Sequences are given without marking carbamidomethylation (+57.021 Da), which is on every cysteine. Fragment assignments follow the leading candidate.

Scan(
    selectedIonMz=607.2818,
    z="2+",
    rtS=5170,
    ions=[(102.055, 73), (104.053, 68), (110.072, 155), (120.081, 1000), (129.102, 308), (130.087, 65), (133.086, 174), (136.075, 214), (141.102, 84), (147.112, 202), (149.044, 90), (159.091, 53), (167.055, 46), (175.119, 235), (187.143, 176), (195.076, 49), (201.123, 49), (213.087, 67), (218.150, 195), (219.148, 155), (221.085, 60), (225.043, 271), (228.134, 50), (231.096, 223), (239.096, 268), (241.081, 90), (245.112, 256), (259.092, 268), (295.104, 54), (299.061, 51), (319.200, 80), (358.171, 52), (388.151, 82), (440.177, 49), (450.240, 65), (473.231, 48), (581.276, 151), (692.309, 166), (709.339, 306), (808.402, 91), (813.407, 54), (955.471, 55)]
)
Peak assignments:
m/z 147.112: y1
m/z 218.150: y2
m/z 319.200: y3
m/z 450.240: y4
m/z 581.276: y5
m/z 709.339: y6
m/z 808.402: y7
m/z 955.471: y8
m/z 259.092: b2
m/z 129.102: y1-H2O
m/z 130.087: y1-NH3
m/z 201.123: y2-NH3
m/z 692.309: y6-NH3
m/z 241.081: b2-H2O
m/z 388.151: b3-H2O
m/z 102.055: a1
m/z 231.096: a2
m/z 228.134: int(VQ)
m/z 104.053: imm(M)
m/z 120.081: imm(F)
ID: EEFVQMMTAK
Posterior probability: 99%
Molecular formula: C52H84N12O17S2; Theoretical neutral mass: 1212.5519 Da; Precursor mass error: -2.3 ppm; Backbone bonds with an ion: 8 of 9; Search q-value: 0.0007; Protein match: Calmodulin-1 (CALM1, P0DP23); Position in protein: 140-149; Measured neutral mass: 1212.549 Da; Peptide ends: one end was not made by the enzyme; Residues whose order the peaks leave open: none

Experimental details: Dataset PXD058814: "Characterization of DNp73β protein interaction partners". Sample from Homo sapiens. Recorded for this sample: strain: Saos-2; material: cells; genotype: adenoviral overexpression of DNp73beta; extract: co-immunoprecipitate. Cleavage enzyme: trypsin. The mass spectrometer used was Q Exactive HF, with HCD as the fragmentation method.